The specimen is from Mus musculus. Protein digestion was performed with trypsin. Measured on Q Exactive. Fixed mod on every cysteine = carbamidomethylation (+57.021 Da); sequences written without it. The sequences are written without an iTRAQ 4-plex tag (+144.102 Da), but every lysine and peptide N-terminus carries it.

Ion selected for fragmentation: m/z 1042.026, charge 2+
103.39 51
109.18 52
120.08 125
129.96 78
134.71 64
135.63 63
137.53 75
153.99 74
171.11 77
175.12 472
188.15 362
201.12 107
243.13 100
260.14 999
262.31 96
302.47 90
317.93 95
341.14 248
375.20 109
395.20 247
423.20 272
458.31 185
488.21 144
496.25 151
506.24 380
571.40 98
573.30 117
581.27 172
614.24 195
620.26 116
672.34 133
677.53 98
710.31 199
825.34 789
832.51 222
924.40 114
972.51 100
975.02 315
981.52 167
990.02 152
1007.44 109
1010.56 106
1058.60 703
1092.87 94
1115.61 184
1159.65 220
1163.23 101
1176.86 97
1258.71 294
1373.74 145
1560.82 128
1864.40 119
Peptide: DYTGEDVTPENFLAVLR [0.99]
Mods: only the fixed ones
Elemental formula: C90[13C]3H143N22[15N]O31
Theoretical neutral mass: 2082.0391 Da
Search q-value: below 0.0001
Protein match: Legumain (Lgmn, O89017)
Precursor neutral mass: 2082.037 Da
Residues the ladder does not order: T3-G4, P9-E10, N11-F12, A14-L16
Interpreted peaks: imm F (120.08); AV internal (171.11); y1 (175.12); VT internal (201.12); b1 (260.14); PEN internal (341.14); NFL internal (375.20); a2 (395.20); b2 (423.20); y4 (458.31); PENF internal (488.21); a3 (496.25); b3-H2O (506.24); y5 (571.40); b4 (581.27); PENFLA internal (672.34); b5 (710.31); b6 (825.34); y7 (832.51); b7 (924.40); b8-H2O (1007.44); y9 (1058.60); y10 (1159.65); y11 (1258.71); y12 (1373.74)